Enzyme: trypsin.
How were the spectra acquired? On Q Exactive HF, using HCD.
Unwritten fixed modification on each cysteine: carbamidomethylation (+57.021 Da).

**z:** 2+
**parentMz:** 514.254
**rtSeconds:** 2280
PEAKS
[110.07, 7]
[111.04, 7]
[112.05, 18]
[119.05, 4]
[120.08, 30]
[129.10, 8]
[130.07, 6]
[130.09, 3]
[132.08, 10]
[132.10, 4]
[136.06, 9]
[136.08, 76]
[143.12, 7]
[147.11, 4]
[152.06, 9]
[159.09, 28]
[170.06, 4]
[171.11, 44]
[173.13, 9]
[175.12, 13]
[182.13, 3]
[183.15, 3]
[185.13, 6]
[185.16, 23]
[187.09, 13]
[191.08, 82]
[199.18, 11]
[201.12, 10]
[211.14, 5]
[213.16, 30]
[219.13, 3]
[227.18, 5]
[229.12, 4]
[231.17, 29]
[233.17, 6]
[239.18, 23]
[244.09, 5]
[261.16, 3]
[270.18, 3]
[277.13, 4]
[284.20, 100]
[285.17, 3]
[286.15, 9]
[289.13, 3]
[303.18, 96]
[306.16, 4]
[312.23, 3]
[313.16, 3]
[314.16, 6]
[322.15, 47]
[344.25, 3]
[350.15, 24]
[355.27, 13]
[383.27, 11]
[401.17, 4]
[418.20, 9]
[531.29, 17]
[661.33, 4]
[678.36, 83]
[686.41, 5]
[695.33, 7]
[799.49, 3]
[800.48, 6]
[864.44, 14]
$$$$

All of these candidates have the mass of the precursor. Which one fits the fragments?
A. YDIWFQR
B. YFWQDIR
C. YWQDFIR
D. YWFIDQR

Chosen: D (YWFIDQR). Matching the b and y ions to the spectrum gives 3 for A, 3 for B, 4 for C and 7 for D.

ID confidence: near certain
Marked peaks: 120.08 = imm. F | 136.08 = imm. Y | 159.09 = imm. W | 175.12 = y1 | 201.12 = int. ID-CO | 229.12 = int. ID | 233.17 = int. FI-CO | 244.09 = int. DQ | 261.16 = int. FI | 285.17 = y2-H2O | 286.15 = y2-NH3 | 303.18 = y2 | 322.15 = a2 | 350.15 = b2 | 401.17 = y3-NH3 | 418.20 = y3 | 531.29 = y4 | 661.33 = y5-NH3 | 678.36 = y5 | 864.44 = y6